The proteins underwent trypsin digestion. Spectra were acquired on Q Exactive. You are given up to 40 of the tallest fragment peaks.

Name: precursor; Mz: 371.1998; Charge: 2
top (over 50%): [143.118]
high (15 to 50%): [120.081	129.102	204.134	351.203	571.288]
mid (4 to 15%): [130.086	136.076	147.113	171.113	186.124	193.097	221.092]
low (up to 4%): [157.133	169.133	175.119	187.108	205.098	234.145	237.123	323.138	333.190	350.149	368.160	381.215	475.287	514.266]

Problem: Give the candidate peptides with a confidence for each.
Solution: GLGYFGK
Assignment confidence: confident

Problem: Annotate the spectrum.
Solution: imm(F) 120.081, y_1-H2O 129.102, y_1-NH3 130.086, imm(Y) 136.076, a_2 143.118, y_1 147.113, b_2 171.113, y_2-H2O 186.124, y_2-NH3 187.108, internal GY-CO 193.097, y_2 204.134, internal FG 205.098, internal GY 221.092, y_3-H2O 333.190, y_3 351.203, internal GYF 368.160, y_4 514.266, y_5 571.288

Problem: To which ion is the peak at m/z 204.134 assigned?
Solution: At m/z 204.134 the ion is y_2, which denotes the last 2 residues (GK), charge 1+.

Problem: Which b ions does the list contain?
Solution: b2.

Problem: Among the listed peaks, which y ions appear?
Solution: y1, y2, y3, y4 and y5.

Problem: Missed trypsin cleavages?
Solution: None were missed.